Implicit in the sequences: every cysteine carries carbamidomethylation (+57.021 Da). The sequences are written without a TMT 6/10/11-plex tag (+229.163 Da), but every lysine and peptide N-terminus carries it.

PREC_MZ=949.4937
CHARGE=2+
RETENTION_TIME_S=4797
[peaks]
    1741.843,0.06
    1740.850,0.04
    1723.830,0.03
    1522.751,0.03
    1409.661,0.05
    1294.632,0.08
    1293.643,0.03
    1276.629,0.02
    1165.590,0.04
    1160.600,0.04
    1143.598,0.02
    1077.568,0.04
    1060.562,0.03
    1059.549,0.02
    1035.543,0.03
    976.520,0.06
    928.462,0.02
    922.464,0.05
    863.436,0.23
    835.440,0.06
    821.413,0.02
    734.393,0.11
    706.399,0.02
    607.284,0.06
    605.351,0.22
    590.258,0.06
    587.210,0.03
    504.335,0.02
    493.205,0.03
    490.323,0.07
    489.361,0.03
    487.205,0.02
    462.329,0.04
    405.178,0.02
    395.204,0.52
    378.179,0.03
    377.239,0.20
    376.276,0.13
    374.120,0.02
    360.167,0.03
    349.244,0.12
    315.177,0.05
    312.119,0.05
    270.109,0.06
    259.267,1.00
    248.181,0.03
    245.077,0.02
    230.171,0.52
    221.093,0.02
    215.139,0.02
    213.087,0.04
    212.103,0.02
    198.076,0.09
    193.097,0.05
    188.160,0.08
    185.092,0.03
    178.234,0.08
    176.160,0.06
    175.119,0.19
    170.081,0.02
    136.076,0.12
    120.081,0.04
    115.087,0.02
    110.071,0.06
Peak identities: 120.081: immonium F, 136.076: immonium Y, 175.119: y1+, 185.092: internal PN[+0.9840]-CO, 193.097: internal GY-CO, 213.087: internal PN[+0.9840], 215.139: internal IT, 221.093: internal GY, 230.171: intact tag, 245.077: internal DE, 270.109: internal PN[+0.9840]G, 349.244: a1+, 374.120: internal DEE, 377.239: b1+, 378.179: y3-NH3+, 395.204: y3+, 462.329: a2+, 487.205: internal IDEE, 490.323: b2+, 493.205: y4-NH3+, 590.258: y5-NH3+, 605.351: b3+, 607.284: y5+, 706.399: a4+, 734.393: b4+, 821.413: y7+, 835.440: a5+, 863.436: b5+, 922.464: y8+, 976.520: b6+, 1035.543: y9+, 1059.549: b7-H2O+, 1077.568: b7+, 1160.600: b8-H2O+, 1293.643: y11+
Leading candidate: FIDEEITTLPN[+0.9840]GYR
Estimated confidence: 0.99
Elemental formula: C83[13C]4H133N18[15N]O28; Intensity explained: 59%; Cleavages seen: 10 of 13; Source protein: Uncharacterized protein YwbC (ywbC, P39586); Position in protein: 96-109; Taxon: Bacillus subtilis; Precursor neutral mass: 1896.973 Da; Residues the ladder does not order: T8-L9, P10-N11, G12-Y13

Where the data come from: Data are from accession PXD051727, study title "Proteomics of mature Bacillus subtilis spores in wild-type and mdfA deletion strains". Organism of origin: Bacillus subtilis PY79. The sample: strain: PY79; material: mature spores; extract: high pH reversed-phase peptide fraction; fraction: 2. The protein sample was treated with trypsin for digestion. Spectra from Orbitrap Fusion.